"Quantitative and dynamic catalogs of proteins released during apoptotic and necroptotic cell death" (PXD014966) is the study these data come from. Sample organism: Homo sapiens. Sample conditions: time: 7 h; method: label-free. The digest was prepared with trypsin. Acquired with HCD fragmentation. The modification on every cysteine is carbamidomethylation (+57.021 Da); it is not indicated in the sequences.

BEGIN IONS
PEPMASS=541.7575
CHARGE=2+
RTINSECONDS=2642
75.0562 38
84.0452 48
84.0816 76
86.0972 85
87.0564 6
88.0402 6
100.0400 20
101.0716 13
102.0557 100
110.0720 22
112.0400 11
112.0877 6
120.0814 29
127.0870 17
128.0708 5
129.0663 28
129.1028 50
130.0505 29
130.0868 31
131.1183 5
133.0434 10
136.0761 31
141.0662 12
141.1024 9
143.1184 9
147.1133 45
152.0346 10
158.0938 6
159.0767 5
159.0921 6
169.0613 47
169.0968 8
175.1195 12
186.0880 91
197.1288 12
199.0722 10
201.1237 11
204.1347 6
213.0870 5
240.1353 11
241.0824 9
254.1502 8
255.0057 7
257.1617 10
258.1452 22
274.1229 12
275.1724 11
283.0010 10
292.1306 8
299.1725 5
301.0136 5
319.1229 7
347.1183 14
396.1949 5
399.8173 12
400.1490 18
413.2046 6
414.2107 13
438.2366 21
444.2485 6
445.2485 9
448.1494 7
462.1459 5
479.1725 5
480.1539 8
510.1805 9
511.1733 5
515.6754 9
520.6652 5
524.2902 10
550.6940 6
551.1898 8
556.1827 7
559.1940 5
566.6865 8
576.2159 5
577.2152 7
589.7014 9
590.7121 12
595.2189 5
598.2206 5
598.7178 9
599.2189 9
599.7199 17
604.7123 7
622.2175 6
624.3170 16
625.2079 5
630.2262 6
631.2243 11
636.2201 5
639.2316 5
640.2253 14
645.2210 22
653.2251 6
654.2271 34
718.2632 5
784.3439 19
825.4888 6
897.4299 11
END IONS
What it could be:
- GQICWYQK [0.99]
Molecular formula: C49H71N13O13S; Calculated monoisotopic mass: 1081.5015 Da; Mass error: -1.0 ppm; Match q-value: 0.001; Taxon: Homo sapiens; Observed mass: 1081.500 Da; Order not shown by the fragments: G1-Q2
Assigned peaks: 84.0452 imm. Q-NH3, 84.0816 imm. K-NH3, 86.0972 imm. L/I, 101.0716 imm. Q, 129.1028 y1-H2O, 130.0868 y1-NH3, 133.0434 imm. C(cam), 136.0761 imm. Y, 147.1133 y1, 158.0938 a2, 159.0921 imm. W, 169.0613 b2-NH3, 186.0880 b2, 257.1617 y2-H2O, 258.1452 y2-NH3, 275.1724 y2, 299.1725 b3, 438.2366 y3, 510.1805 internal CWY, 624.3170 y4, 784.3439 y5, 897.4299 y6